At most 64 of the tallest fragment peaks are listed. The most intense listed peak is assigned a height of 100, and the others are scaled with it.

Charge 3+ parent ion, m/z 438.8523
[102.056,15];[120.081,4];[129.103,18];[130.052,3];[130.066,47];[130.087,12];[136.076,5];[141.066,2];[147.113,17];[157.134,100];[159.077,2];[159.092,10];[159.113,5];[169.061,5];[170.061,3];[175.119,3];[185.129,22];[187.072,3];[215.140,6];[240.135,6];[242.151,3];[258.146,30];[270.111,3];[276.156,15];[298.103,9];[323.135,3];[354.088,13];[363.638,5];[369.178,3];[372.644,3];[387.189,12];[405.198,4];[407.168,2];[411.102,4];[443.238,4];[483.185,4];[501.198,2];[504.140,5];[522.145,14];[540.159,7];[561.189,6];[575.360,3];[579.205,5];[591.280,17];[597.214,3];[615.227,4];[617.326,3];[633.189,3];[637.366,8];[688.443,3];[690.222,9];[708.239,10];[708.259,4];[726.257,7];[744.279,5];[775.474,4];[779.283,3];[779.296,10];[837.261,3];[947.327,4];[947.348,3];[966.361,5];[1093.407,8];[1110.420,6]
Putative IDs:
  ALEGEAEWEEK + an aluminium ion in place of three protons (+23.958 Da) (site open) (90%)
Identified fragments: immonium E = 102.06 | y(1)-18 = 129.10 | y(1)-17 = 130.09 | y(1) = 147.11 | a(2) = 157.13 | int(EG-28) = 159.08 | immonium W = 159.09 | int(EG-18) = 169.06 | b(2) = 185.13 | int(EG) = 187.07 | y(2)-18 = 258.15 | y(2) = 276.16 | int(EAE[+23.9581]) = 354.09 | y(5)-18^2 = 363.64 | y(5)^2 = 372.64 | y(3)-18 = 387.19 | y(3) = 405.20 | y(8)^2 = 501.20 | y(4) = 591.28 | y(5) = 744.28

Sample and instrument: The sample originates from Enterobacter cloacae. Experimental condition: strain: ATCC 23355; material: cell lysate; extract: streptavidin enrichment of click-labelled proteins. Proteolytic enzyme: trypsin. The peptides were measured on Q Exactive Plus. Note that fragments of known charge are reported as if singly charged.